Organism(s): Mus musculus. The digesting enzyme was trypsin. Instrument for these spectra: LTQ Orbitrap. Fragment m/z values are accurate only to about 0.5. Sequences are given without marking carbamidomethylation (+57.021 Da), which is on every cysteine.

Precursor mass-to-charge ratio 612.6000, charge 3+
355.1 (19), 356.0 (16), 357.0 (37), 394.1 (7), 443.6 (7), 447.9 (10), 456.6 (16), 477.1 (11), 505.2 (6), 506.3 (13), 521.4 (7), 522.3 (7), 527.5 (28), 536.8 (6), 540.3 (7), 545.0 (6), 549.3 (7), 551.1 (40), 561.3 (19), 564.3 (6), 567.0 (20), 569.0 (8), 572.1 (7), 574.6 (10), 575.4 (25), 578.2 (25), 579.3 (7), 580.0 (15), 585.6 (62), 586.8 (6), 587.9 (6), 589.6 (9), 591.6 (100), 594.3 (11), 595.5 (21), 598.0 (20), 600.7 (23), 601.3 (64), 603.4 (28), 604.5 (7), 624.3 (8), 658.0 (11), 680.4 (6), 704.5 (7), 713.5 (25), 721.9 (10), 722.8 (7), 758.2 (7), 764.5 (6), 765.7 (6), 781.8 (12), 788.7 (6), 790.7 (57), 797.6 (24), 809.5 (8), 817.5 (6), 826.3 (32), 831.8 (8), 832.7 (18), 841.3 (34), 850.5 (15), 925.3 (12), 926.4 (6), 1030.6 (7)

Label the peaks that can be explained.
790.7 is y13²⁺, 551.1 is y14³⁺, 841.3 is b15²⁺, 826.3 is y14²⁺, 797.6 is b14²⁺, 600.7 is y10²⁺, 561.3 is b15³⁺, 456.6 is b8²⁺, 925.3 is y8, 658.0 is y11²⁺, 477.1 is y4, 721.9 is y12²⁺, 624.3 is y5, 549.3 is b10²⁺, 394.1 is b4, 680.4 is b12²⁺, 764.5 is b7, 536.8 is y9²⁺, 505.2 is b5-NH3, 926.4 is y8 M+1

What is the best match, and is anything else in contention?
NAAHQNKFGEDM[Oxidation]PHSH
Certainty: 99%

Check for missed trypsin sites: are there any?
Missed cleavages: 1; C-terminal to K7.

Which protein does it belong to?
Protein deacetylase HDAC6 (Hdac6, Q9Z2V5), residues 1134 to 1149.

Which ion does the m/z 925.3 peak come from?
What appears at m/z 925.3 is y8, namely the last 8 residues (GEDMPHSH), charge 1+.

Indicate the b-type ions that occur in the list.
b4, b7, b8, b10, b12, b14 and b15.